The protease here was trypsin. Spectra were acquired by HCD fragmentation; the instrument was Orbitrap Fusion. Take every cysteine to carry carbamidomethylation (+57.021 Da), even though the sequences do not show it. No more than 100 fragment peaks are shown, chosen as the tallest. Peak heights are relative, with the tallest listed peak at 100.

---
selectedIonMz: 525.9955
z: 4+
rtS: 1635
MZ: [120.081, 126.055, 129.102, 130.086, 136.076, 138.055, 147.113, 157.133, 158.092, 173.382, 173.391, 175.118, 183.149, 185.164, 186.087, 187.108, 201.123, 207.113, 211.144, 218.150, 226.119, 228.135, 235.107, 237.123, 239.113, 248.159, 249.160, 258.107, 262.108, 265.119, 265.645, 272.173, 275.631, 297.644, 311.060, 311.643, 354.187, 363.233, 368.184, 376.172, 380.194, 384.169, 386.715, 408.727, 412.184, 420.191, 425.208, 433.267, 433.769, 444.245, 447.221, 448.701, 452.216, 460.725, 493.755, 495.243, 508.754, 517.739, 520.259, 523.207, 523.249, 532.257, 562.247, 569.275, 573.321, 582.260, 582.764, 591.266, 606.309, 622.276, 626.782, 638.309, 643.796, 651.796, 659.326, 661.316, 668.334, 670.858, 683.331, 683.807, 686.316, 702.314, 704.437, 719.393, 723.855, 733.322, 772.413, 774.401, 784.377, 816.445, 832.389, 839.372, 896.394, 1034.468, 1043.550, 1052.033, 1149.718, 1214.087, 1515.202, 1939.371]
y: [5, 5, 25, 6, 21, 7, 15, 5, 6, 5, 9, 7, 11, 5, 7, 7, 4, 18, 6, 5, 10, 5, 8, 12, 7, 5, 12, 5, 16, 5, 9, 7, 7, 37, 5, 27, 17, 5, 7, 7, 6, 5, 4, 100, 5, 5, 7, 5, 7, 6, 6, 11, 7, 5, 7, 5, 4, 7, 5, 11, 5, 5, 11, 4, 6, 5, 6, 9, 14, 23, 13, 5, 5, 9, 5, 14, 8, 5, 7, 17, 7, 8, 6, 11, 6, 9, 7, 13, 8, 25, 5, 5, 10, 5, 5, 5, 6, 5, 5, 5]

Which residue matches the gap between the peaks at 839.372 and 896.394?
Gap: 57.022 | Match: glycine (G) | Residue mass: 57.021

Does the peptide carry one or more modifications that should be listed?
Yes. Mods: oxidation on M4 and oxidation on M17.

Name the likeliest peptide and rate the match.
* THHM[Oxidation]VINAEGVGHSYSM[Oxidation]AK (prob. 99%)

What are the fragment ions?
129.102 y1-18, 130.086 y1-17, 136.076 Imm-Y, 147.113 y1, 201.123 y2-17, 218.150 y2, 239.113 b2, 258.107 internal AEG, 262.108 b4^2+, 311.643 b5^2+, 368.184 b6^2+, 376.172 b3, 384.169 internal HM[Oxidation]V, 420.191 y7^2+, 425.208 b7^2+, 448.701 y8^2+, 452.216 y4, 460.725 b8^2+, 517.739 y10-18^2+, 523.207 b4, 582.260 y11-18^2+, 582.764 y11-18^2+ isotope, 591.266 y11^2+, 622.276 b5, 626.782 y12^2+, 683.807 y13^2+, 702.314 y6, 832.389 y8-64, 839.372 y7, 896.394 y8, 1034.468 y10-18

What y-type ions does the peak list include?
y1, y2, y4, y6, y7, y8, y11, y12 and y13.